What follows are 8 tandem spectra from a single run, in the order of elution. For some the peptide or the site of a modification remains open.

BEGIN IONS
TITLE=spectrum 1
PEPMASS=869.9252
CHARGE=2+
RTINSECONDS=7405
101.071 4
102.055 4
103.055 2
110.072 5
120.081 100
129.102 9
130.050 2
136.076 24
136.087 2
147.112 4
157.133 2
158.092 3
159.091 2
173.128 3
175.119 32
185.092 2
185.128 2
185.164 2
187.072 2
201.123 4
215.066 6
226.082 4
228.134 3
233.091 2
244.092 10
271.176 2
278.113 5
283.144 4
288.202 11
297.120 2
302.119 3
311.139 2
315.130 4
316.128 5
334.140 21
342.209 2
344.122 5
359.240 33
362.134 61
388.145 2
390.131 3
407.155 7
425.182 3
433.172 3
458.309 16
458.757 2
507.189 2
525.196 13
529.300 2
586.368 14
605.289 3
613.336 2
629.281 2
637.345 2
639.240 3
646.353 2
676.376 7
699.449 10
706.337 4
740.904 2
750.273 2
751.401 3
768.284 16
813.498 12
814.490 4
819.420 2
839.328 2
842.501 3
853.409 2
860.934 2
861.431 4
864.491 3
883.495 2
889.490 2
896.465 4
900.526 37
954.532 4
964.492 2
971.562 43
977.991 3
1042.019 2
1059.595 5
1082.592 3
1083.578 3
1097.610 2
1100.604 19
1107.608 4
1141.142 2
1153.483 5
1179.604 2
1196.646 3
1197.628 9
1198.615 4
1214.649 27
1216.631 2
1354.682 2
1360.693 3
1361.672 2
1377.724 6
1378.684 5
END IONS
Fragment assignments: 175.12 y1+, 288.20 y2+, 359.24 y3+, 458.31 y4+, 586.37 y5+, 699.45 y6+, 813.50 y7+, 900.53 y8+, 971.56 y9+, 1100.60 y10+, 1214.65 y11+, 1377.72 y12+, 215.07 b2+, 362.13 b3+, 525.20 b4+, 639.24 b5+, 768.28 b6+, 839.33 b7+, 1153.48 b10+, 158.09 y1-NH3+, 271.18 y2-NH3+, 342.21 y3-NH3+, 883.50 y8-NH3+, 954.53 y9-NH3+, 1082.59 y10-H2O+, 1083.58 y10-NH3+, 1196.65 y11-H2O+, 1197.63 y11-NH3+, 1360.69 y12-NH3+, 344.12 b3-H2O+, 507.19 b4-H2O+, 750.27 b6-H2O+, 187.07 a2+, 334.14 a3+, 157.13 internal AI-CO, 185.13 internal AI, 226.08 internal NE-H2O, 228.13 internal NL, 244.09 internal NE, 278.11 internal YN, 283.14 internal FY-CO, 297.12 internal NEA-H2O, 311.14 internal FY, 315.13 internal NEA, 407.16 internal YNE, 425.18 internal FYN, 101.07 immonium Q, 102.06 immonium E, 120.08 immonium F, 136.08 immonium Y
Likeliest peptide: (+27.99)-GEFYNEASNLQVAIR
Match probability: 0.85
Protein's organism: Mus musculus | Observed mass: 1737.836 Da

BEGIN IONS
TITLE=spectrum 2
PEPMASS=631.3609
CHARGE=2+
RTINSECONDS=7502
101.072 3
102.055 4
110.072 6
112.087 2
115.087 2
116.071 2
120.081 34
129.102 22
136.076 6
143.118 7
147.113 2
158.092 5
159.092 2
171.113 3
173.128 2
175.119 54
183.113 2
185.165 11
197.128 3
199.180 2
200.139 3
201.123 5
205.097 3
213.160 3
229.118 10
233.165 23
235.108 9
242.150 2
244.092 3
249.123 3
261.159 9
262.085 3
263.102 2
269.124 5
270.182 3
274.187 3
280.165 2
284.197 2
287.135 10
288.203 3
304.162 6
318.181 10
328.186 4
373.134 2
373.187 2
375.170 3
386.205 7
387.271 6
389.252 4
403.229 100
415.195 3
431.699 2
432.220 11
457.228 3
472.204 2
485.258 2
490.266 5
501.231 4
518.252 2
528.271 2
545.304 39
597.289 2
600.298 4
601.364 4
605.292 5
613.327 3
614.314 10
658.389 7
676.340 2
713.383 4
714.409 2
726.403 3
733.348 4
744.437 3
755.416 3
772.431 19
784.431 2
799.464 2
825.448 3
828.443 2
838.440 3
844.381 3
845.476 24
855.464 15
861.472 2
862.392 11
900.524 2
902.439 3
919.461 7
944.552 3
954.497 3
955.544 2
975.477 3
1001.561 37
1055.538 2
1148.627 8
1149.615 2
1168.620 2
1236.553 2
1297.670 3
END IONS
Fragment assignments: 175.12 y1+, 274.19 y2+, 387.27 y3+, 845.48 y7+, 1001.56 y9+, 1148.63 y10+, 261.16 b2+, 318.18 b3+, 158.09 y1-NH3+, 828.44 y7-NH3+, 233.17 a2+, 328.19 internal DIV, 112.09 immonium R-NH3, 120.08 immonium F
Likeliest peptide: IFGVTT(+27.99)LDIVR
Match probability: 0.80
Other contenders: IFGVT(+27.99)TLDIVR, probability 0.10
The fragments leave the site open.
Protein's organism: Mus musculus | Observed mass: 1260.707 Da

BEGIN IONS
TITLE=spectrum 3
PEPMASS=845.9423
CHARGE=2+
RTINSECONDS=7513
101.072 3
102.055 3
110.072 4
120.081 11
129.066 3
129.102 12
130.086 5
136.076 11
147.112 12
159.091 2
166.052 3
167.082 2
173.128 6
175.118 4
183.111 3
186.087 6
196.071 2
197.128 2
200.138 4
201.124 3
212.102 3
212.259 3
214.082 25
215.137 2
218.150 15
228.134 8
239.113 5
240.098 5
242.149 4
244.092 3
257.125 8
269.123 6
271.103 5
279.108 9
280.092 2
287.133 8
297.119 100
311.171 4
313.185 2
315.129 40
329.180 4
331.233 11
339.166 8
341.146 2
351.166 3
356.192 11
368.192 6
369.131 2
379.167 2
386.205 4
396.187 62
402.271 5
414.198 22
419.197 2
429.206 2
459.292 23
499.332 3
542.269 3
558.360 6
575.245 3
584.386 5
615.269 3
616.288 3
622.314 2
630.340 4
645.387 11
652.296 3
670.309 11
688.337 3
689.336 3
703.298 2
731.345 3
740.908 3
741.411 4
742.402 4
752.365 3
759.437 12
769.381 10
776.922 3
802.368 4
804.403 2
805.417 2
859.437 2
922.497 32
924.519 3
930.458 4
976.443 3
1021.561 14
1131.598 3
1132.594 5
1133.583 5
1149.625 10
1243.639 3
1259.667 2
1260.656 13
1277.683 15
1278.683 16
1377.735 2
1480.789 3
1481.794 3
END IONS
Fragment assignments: 147.11 y1+, 218.15 y2+, 331.23 y3+, 402.27 y4+, 459.29 y5+, 558.36 y6+, 645.39 y7+, 759.44 y8+, 922.50 y9+, 1021.56 y10+, 1149.63 y11+, 1277.68 y12+, 214.08 b2+, 315.13 b3+, 414.20 b4+, 670.31 b6+, 769.38 b7+, 129.10 y1-H2O+, 130.09 y1-NH3+, 200.14 y2-H2O+, 201.12 y2-NH3+, 742.40 y8-NH3+, 1132.59 y11-NH3+, 1259.67 y12-H2O+, 1260.66 y12-NH3+, 630.34 y12-H2O++, 196.07 b2-H2O+, 297.12 b3-H2O+, 396.19 b4-H2O+, 186.09 a2+, 287.13 a3+, 386.21 a4+, 129.07 internal GA, 228.13 internal VQ, 242.15 internal GAL, 257.13 internal QQ, 311.17 internal QTV-H2O, 313.19 internal GALA, 329.18 internal QTV, 356.19 internal VQQ, 101.07 immonium Q, 136.08 immonium Y, 1278.68 y12+ iso1
Likeliest peptide: (+27.99)-GQTVQQVYNSVGALAK
Match probability: 0.90
Observed mass: 1689.870 Da

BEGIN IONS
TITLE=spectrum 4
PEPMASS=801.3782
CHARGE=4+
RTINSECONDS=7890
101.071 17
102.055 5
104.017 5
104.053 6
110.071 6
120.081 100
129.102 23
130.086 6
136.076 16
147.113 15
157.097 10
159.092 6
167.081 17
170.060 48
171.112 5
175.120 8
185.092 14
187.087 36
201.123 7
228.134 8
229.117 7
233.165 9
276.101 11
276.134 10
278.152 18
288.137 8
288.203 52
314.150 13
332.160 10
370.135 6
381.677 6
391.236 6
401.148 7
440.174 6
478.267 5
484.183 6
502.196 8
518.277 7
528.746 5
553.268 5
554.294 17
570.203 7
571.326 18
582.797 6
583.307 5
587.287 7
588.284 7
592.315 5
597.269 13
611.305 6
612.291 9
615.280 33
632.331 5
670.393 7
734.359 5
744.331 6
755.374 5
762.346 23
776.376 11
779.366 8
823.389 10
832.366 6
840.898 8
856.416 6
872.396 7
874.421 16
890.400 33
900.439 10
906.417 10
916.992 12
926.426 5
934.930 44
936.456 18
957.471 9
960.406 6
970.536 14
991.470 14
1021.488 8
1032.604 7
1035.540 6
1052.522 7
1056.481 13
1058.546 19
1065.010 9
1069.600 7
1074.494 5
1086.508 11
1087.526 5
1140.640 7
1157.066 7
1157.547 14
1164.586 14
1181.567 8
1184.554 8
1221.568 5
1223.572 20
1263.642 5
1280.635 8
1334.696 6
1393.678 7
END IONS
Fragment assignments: 147.11 y1+, 278.15 y2+, 391.24 y3+, 478.27 y4+, 592.32 y5+, 755.37 y6+, 856.42 y7+, 957.47 y8+, 1086.51 y9+, 1223.57 y10+, 612.29 y10++, 1393.68 y12+, 776.38 y14++, 840.90 y15++, 906.42 y16++, 934.93 y17++, 991.47 y18++, 1065.01 y19++, 401.15 b3+, 502.20 b4+, 615.28 b5+, 762.35 b6+, 890.40 b7+, 1074.49 b9+, 1221.57 b10+, 129.10 y1-H2O+, 130.09 y1-NH3+, 484.18 b4-H2O+, 597.27 b5-H2O+, 744.33 b6-H2O+, 872.40 b7-H2O+, 1056.48 b9-H2O+, 587.29 a5+, 157.10 internal PS-CO, 167.08 internal PS-H2O, 171.11 internal IG, 185.09 internal PS, 201.12 internal SI, 276.13 internal FQ, 314.15 internal PSF-H2O, 332.16 internal PSF, 101.07 immonium Q, 102.06 immonium E, 104.05 immonium M, 110.07 immonium H, 120.08 immonium F, 136.08 immonium Y
Likeliest peptide: C(+71.04)PETLFQPSFIGMESAGIHETTYNSIMK
Match probability: 0.70
Observed mass: 3201.484 Da

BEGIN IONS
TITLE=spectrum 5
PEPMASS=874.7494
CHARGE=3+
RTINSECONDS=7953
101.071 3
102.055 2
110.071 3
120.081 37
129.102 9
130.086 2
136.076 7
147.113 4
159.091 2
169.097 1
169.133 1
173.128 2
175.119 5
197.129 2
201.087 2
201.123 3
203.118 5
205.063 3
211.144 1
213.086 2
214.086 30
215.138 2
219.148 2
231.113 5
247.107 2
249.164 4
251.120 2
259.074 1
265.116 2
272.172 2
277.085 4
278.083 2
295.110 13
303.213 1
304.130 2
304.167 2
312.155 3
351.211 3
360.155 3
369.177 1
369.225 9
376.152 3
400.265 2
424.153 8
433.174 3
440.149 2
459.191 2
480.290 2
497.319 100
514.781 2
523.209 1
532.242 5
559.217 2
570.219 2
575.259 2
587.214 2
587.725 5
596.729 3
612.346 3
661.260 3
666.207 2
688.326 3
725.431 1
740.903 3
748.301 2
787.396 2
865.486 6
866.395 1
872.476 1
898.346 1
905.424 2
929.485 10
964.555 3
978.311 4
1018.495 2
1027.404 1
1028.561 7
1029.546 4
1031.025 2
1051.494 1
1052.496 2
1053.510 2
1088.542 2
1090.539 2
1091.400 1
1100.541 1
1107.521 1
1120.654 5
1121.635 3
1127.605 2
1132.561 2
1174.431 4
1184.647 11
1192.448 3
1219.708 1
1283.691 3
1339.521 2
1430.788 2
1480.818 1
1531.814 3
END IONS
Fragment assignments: 147.11 y1+, 303.21 y2+, 400.27 y3+, 497.32 y4+, 249.16 y4++, 612.35 y5+, 725.43 y6+, 872.48 y7+, 929.49 y8+, 1028.56 y9+, 514.78 y9++, 1184.65 y11+, 1430.79 y13+, 1531.81 y14+, 440.15 b3+, 978.31 b7+, 1091.40 b8+, 1192.45 b9+, 1339.52 b10+, 129.10 y1-H2O+, 130.09 y1-NH3+, 480.29 y4-NH3+, 865.49 y8-CH4SO+, 964.56 y9-CH4SO+, 1120.65 y11-CH4SO+, 1219.71 y12-CH4SO+, 1174.43 b9-H2O+, 197.13 internal LT-H2O, 205.06 internal GM(+15.99), 213.09 internal DP, 215.14 internal LT, 304.13 internal VGM(+15.99), 304.17 internal FVG, 351.21 internal PPR, 376.15 internal M(+15.99)LD, 424.15 internal YEM, 433.17 internal GM(+15.99)LD, 102.06 immonium E, 120.08 immonium F, 136.08 immonium Y
Likeliest peptide: FM(+31.99)EYEMDLTFVGVVGM(+15.99)LDPPRK
Match probability: 0.80
Other contenders: FMEYEM(+31.99)DLTFVGVVGM(+15.99)LDPPRK, probability 0.05
The fragments leave the site open.
Protein's organism: Mus musculus | Observed mass: 2621.226 Da

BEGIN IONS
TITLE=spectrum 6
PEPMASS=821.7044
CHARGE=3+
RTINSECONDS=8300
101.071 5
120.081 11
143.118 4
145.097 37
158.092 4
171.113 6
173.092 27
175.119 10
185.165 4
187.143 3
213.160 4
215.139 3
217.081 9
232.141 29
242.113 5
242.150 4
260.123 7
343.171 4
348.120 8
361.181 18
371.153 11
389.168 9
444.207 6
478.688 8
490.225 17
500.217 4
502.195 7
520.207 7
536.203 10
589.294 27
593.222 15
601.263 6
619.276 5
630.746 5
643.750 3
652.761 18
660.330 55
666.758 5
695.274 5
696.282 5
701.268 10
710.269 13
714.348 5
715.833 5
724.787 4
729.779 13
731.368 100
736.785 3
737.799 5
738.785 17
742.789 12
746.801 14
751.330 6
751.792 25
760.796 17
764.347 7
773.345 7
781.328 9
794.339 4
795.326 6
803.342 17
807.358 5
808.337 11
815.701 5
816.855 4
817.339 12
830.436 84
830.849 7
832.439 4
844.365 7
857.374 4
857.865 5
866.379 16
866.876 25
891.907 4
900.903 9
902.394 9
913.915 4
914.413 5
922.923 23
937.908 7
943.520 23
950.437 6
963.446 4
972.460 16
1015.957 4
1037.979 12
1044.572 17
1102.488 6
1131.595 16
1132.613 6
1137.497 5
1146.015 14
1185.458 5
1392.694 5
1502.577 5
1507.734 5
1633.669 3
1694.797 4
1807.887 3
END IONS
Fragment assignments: 175.12 y1+, 232.14 y2+, 361.18 y3+, 490.23 y4+, 589.29 y5+, 660.33 y6+, 731.37 y7+, 830.44 y8+, 943.52 y9+, 1044.57 y10+, 1131.60 y11+, 1392.69 y13+, 1507.73 y14+, 830.85 y15++, 866.38 y16++, 922.92 y17++, 972.46 y18++, 1037.98 y19++, 1102.49 y20++, 1146.02 y21++, 764.35 y21+++, 173.09 b2+, 260.12 b3+, 389.17 b4+, 520.21 b5+, 619.28 b6+, 1633.67 b15+, 158.09 y1-NH3+, 343.17 y3-H2O+, 857.37 y16-H2O++, 857.87 y16-NH3++, 913.92 y17-H2O++, 914.41 y17-NH3++, 963.45 y18-H2O++, 1137.50 y21-NH3++, 242.11 b3-H2O+, 371.15 b4-H2O+, 502.20 b5-H2O+, 601.26 b6-H2O+, 714.35 b7-H2O+, 1502.58 b14-H2O+, 145.10 a2+, 815.70 p-H2O+++, 143.12 internal VA-CO, 171.11 internal VA, 185.17 internal VL-CO, 187.14 internal TI-CO, 213.16 internal VL, 215.14 internal TI, 217.08 internal SE, 242.15 internal VAA, 348.12 internal SEM, 120.08 immonium F, 866.88 y16++ iso1
Likeliest peptide: TASEMVLADDNFSTIVAAVEEGR + a calcium ion in place of two protons (+37.947 Da) (site open)
Match probability: 0.90
Observed mass: 2462.091 Da

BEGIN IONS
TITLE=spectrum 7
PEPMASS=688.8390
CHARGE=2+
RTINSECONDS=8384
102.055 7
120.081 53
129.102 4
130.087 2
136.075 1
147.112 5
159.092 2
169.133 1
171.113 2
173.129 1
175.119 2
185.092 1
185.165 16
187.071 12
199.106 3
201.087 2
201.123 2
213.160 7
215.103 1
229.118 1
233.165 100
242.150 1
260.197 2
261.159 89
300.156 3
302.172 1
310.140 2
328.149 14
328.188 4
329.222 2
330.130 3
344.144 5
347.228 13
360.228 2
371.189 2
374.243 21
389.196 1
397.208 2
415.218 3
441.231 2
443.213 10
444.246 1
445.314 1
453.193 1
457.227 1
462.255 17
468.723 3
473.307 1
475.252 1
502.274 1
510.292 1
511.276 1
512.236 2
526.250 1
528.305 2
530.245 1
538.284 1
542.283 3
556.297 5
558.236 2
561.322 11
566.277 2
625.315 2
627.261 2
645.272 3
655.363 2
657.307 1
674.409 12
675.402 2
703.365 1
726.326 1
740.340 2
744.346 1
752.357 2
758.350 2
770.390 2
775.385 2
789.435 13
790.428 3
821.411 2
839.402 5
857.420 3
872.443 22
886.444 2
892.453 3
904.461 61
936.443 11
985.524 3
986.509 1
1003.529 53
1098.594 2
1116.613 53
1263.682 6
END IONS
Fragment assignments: 175.12 y1+, 453.19 y3+, 566.28 y4+, 752.36 y5+, 936.44 y7+, 468.72 y7++, 199.11 b2+, 328.15 b3+, 441.23 b4+, 538.28 b5+, 625.32 b6+, 389.20 y3-CH4SO+, 775.39 y6-CH4SO+, 872.44 y7-CH4SO+, 985.52 y8-CH4SO+, 310.14 b3-H2O+, 171.11 a2+, 300.16 a3+, 510.29 a5+, 102.06 immonium E, 159.09 immonium W
Likeliest peptide: (+27.99)-LGELPSWIM(+15.99)MR
Match probability: 0.25
Other contenders: (+27.99)-LGELPSWIMM(+15.99)R, probability 0.15
The fragments leave the site open.
Observed mass: 1375.663 Da

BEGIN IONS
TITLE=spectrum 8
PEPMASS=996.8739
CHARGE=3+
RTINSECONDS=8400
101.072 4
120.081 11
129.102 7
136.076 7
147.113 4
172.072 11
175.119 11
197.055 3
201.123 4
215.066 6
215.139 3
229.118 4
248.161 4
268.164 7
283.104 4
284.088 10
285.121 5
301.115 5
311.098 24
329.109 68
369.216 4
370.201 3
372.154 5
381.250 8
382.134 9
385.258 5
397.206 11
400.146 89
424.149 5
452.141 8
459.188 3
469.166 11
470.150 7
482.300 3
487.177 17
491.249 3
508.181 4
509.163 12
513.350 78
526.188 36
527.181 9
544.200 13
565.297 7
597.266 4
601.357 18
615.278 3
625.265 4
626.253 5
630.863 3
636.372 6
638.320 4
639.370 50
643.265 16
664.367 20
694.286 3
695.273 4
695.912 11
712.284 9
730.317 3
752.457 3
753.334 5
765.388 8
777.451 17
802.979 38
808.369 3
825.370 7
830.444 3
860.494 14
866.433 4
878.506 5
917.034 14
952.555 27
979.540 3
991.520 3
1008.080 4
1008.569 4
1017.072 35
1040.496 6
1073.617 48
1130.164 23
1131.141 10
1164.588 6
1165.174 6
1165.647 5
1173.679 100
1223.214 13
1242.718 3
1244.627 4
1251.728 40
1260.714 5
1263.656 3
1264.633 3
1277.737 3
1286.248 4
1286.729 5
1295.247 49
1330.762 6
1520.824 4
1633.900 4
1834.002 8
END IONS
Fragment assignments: 175.12 y1+, 385.26 y3+, 513.35 y4+, 1277.74 y11+, 639.37 y11++, 695.91 y12++, 752.46 y13++, 802.98 y14++, 860.49 y15++, 917.03 y16++, 952.56 y17++, 1017.07 y18++, 1073.62 y19++, 1130.16 y20++, 1173.68 y21++, 1223.21 y22++, 1251.73 y23++, 1295.25 y24++, 1330.76 y25++, 215.07 b2+, 329.11 b3+, 400.15 b4+, 487.18 b5+, 544.20 b6+, 643.27 b7+, 1260.71 y11-NH3+, 630.86 y11-NH3++, 1008.08 y18-H2O++, 1008.57 y18-NH3++, 1165.17 y21-NH3++, 1242.72 y23-H2O++, 1286.25 y24-H2O++, 1286.73 y24-NH3++, 197.06 b2-H2O+, 311.10 b3-H2O+, 382.13 b4-H2O+, 469.17 b5-H2O+, 470.15 b5-NH3+, 526.19 b6-H2O+, 527.18 b6-NH3+, 625.27 b7-H2O+, 626.25 b7-NH3+, 712.28 b8-H2O+, 825.37 b9-H2O+, 301.12 a3+, 372.15 a4+, 459.19 a5+, 615.28 a7+, 172.07 internal GN, 201.12 internal SL, 215.14 internal TI, 229.12 internal LD
Likeliest peptide: (+27.99)-EGNASGVSLLEALDTILPPTRPTDKPLR
Match probability: 0.90
Protein's organism: Mus musculus | Observed mass: 2987.600 Da

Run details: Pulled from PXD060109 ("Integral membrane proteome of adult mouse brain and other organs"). The sample under study is from Mus musculus. Membrane preparations extracted with 100 mM Na2CO3 pH 11, pellets solubilized in ComplexioLyte91, short SDS-PAGE, in-gel tryptic digestion; nanoLC C18 reversed-phase, LTQ Orbitrap XL (also Q Exactive HF-X), label-free quantification. The sample: genotype: wild type; material: skeletal muscle; extract: integral membrane fraction (carbonate-extracted); time: adult. The protein sample was treated with trypsin for digestion.